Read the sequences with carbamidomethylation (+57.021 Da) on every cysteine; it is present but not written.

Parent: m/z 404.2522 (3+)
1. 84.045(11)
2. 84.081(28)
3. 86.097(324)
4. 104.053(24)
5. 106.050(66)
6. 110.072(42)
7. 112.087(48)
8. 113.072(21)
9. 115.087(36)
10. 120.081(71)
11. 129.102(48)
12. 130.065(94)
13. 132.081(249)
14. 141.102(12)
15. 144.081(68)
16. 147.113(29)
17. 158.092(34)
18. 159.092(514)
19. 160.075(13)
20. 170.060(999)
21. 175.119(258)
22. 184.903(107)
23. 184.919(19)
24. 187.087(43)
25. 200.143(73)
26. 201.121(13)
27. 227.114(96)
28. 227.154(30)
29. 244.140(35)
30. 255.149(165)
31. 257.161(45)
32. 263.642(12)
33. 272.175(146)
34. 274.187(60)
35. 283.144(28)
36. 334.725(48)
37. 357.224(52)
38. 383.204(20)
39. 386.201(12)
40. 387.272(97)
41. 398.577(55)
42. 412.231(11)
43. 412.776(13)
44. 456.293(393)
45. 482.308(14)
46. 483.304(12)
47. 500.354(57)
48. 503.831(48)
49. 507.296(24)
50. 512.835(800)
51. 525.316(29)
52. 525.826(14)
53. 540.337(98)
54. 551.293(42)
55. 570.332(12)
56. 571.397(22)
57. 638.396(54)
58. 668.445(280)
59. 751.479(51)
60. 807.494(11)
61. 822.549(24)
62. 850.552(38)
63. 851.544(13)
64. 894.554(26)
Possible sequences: {"WLSRPALLVR": "99%"}
Mods: none | Precursor error: +0.1 ppm | Explained intensity: 54% | Bonds covered: 9 of 9 | Observed mass: 1209.735 Da | Residues the ladder does not order: none
Matched peaks: 512.835 (y9++), 159.092 (immonium W), 456.293 (y8++), 86.097 (immonium L/I), 668.445 (y6), 175.119 (y1), 272.175 (a2), 387.272 (y3), 274.187 (y2), 500.354 (y4), 398.577 (precursor-NH3+++), 357.224 (internal-LSR), 334.725 (y6++), 503.831 (y9-H2O++), 112.087 (immonium R-NH3), 257.161 (y2-NH3), 244.140 (internal-SR), 158.092 (y1-NH3), 894.554 (y8-NH3), 571.397 (y5), 412.776 (y7++), 201.121 (internal-LS), 263.642 (b4-NH3++), 412.231 (internal-SRPA)

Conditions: In terms of species, the sample is from Homo sapiens. Conditions of this sample: material: high-grade serous ovarian tumour tissue; clinical group: high-grade serous ovarian cancer. Protein cleavage by trypsin. Peptide fragmentation: HCD.